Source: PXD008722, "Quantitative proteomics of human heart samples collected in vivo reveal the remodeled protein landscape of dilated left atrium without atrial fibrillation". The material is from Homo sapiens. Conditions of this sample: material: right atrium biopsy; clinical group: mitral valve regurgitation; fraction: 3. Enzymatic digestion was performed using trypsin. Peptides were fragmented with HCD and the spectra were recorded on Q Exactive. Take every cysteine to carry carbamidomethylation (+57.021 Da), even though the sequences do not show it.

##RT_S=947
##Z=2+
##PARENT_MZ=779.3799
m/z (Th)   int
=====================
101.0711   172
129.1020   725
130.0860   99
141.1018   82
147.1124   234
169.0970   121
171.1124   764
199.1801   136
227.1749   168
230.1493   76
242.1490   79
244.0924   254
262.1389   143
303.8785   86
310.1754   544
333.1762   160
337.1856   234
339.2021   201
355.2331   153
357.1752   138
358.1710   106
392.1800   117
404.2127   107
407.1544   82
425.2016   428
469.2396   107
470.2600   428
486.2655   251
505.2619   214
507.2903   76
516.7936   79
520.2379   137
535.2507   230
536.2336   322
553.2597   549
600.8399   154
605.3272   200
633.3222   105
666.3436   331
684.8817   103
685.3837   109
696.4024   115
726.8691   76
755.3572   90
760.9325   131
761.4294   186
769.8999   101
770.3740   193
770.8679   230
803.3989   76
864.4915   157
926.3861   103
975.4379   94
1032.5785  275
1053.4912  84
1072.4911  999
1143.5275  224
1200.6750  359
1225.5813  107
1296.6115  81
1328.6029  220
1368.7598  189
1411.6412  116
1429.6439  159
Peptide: KTGQAPGYSYTAAN(+0.98)K [0.99]
Molecular formula: C68H104N18O24
Error: -1.2 ppm
Backbone bonds with an ion: 11 of 14
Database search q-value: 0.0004
From protein: Cytochrome c (CYCS, P99999)
Protein positions: 40-54
Species: Homo sapiens
Measured neutral mass: 1556.745 Da
Order not shown by the fragments: G3-Q4, G7-Y8, S9-Y10
Annotation:
* 147.1124 = y1
* 262.1389 = y2
* 333.1762 = y3
* 404.2127 = y4
* 505.2619 = y5
* 755.3572 = y7
* 975.4379 = y9
* 1072.4911 = y10
* 1143.5275 = y11
* 1328.6029 = y13
* 1429.6439 = y14
* 230.1493 = b2
* 486.2655 = b5
* 803.3989 = b8
* 1053.4912 = b10
* 1225.5813 = b12
* 1296.6115 = b13
* 1411.6412 = b14
* 129.1020 = y1-H2O
* 130.0860 = y1-NH3
* 469.2396 = b5-NH3
* 770.3740 = prec-H2O++
* 770.8679 = prec-NH3++
* 358.1710 = int. TGQA
* 101.0711 = Imm-Q